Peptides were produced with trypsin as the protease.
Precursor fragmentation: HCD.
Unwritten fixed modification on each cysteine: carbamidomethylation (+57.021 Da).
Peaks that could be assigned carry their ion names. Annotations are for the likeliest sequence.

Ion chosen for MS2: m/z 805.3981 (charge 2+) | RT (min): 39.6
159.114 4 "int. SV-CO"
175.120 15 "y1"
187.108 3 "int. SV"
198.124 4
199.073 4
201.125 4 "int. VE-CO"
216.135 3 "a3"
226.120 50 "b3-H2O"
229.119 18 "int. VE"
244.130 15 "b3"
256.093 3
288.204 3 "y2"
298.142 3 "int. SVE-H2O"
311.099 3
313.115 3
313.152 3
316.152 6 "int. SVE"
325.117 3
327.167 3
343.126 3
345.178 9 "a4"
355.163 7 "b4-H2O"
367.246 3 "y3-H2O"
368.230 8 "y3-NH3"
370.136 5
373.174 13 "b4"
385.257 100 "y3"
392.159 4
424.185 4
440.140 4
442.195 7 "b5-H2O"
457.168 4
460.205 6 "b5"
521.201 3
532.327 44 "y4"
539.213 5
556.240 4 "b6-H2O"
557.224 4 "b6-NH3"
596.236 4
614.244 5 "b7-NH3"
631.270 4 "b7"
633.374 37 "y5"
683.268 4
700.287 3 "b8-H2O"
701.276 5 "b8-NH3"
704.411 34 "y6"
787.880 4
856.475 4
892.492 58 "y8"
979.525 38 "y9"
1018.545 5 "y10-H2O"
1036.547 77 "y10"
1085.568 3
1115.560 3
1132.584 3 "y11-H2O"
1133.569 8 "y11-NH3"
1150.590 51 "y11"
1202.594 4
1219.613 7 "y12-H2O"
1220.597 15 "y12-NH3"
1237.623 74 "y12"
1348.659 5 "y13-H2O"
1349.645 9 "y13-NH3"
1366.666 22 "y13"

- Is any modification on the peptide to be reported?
  Nope.

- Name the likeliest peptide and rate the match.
  GSVESNGSSTATFPLR
Certainty: secure, 99%
Competing matches: none

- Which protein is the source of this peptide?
  Neural cell adhesion molecule L1-like protein (CHL1, O00533), residues 1192 to 1207.

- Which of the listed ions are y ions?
  y1, y2, y3, y4, y5, y6, y8, y9, y10, y11, y12 and y13.